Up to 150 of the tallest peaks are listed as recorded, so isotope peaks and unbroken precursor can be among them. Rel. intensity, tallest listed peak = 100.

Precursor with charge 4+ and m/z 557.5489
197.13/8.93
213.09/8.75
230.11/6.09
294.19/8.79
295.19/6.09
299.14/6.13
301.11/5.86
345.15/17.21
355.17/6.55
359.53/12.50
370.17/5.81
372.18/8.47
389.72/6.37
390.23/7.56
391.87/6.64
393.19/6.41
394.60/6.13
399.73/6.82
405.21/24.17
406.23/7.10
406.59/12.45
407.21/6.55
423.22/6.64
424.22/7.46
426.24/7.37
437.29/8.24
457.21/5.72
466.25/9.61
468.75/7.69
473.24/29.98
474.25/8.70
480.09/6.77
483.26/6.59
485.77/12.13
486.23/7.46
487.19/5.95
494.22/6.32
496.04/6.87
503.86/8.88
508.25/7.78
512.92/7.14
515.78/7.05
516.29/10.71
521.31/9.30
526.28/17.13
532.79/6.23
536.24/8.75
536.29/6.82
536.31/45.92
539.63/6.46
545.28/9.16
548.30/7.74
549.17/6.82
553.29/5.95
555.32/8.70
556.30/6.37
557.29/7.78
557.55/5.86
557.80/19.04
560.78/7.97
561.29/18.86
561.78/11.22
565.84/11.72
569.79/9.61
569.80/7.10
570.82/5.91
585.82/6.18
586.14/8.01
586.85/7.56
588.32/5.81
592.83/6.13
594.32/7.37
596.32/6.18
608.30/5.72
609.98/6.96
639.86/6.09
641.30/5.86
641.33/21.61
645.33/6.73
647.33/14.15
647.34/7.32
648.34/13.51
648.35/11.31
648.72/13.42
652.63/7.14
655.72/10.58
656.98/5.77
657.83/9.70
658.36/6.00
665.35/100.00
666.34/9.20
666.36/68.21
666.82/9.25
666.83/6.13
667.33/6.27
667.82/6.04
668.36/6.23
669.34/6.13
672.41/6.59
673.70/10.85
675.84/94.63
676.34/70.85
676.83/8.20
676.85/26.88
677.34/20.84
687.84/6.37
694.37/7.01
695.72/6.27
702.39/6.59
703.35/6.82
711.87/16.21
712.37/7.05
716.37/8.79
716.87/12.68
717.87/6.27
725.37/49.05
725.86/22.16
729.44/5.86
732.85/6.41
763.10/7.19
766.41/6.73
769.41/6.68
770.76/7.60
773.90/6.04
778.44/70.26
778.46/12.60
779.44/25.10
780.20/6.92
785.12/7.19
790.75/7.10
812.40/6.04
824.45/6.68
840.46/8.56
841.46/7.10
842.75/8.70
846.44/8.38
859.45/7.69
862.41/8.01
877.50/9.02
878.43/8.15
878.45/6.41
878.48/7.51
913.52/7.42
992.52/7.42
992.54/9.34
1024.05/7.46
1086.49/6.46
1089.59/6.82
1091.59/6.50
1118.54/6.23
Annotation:
* 230.11 = internal TQ
* 370.17 = internal APNS
* 372.18 = internal EIE
* 389.72 = y6²⁺
* 405.21 = y3-H2O
* 423.22 = y3
* 473.24 = b4
* 526.28 = b10²⁺
* 536.29 = y9-H2O²⁺
* 536.31 = y4
* 553.29 = y15³⁺
* 557.55 = parent⁴⁺
* 560.78 = b11-H2O²⁺
* 561.29 = b11-NH3²⁺
* 569.79 = b11²⁺
* 641.33 = b6
* 645.33 = b18³⁺
* 647.34 = y5-H2O
* 665.35 = y5
* 666.36 = y5 isotope
* 675.84 = b13²⁺
* 676.34 = b13²⁺ isotope
* 676.85 = b13²⁺ 2nd isotope
* 694.37 = y12²⁺
* 716.37 = b14-H2O²⁺
* 716.87 = b14-NH3²⁺
* 725.37 = b14²⁺
* 769.41 = b7
* 778.44 = y6
* 779.44 = y6 isotope
* 840.46 = b8
* 846.44 = b16²⁺
* 877.50 = y7
* 992.52 = y8
* 1089.59 = y9
Best match: KTQDPAKAPNSPDVLEIEFK
Certainty: 99%
Alternatives: none close
Mods: none
Formula: C99H159N25O33
Calculated monoisotopic mass: 2226.1532 Da
Source protein: Argininosuccinate synthase (Ass1, P16460)
Location: 209-228
Taxon: Mus musculus
Order not fixed by the main ion series: K1-D4, P9-N10, F19-K20

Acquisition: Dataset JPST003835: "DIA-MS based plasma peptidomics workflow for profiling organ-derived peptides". Taxon: Mus musculus. Sample conditions: material: liver; extract: endogenous peptide extract. Take into account that no protease digestion was applied to these peptides. Spectrometer: timsTOF HT.